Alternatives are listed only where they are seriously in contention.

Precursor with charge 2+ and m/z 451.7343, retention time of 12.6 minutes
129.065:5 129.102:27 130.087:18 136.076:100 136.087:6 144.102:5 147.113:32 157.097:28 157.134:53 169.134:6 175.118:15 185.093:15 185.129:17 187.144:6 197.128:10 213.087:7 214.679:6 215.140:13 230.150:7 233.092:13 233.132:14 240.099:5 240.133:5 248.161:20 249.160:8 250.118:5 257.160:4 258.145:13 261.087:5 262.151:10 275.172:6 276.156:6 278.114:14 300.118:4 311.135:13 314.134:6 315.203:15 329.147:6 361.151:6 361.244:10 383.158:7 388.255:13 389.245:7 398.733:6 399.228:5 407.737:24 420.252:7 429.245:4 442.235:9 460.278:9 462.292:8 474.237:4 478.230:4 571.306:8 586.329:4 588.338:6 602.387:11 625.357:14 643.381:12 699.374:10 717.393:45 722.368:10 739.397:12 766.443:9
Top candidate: YNYTITK, 99%
Precursor error: -0.5 ppm; Explained intensity: 35%; Cleavages seen: 6 of 6; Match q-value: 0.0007; Measured neutral mass: 901.454 Da; Residues whose order the peaks leave open: none
Identified fragments:
129.102,y1-H2O
130.087,y1-NH3
136.076,imm Y
147.113,y1
230.150,y2-H2O
248.161,y2
250.118,a2
261.087,b2-NH3
278.114,b2
361.244,y3
462.292,y4
625.357,y5
722.368,y6-NH3
739.397,y6

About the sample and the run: The material is from Mus musculus. Recorded for this sample: material: bone marrow-derived macrophages; genotype: wild type; treatment: LPS plus ATP; dose: LPS 500 ng/mL, ATP 5 mM; extract: anti-ASC immunoprecipitation. Proteins were subjected to digestion with trypsin. Instrument: Q Exactive HF, HCD.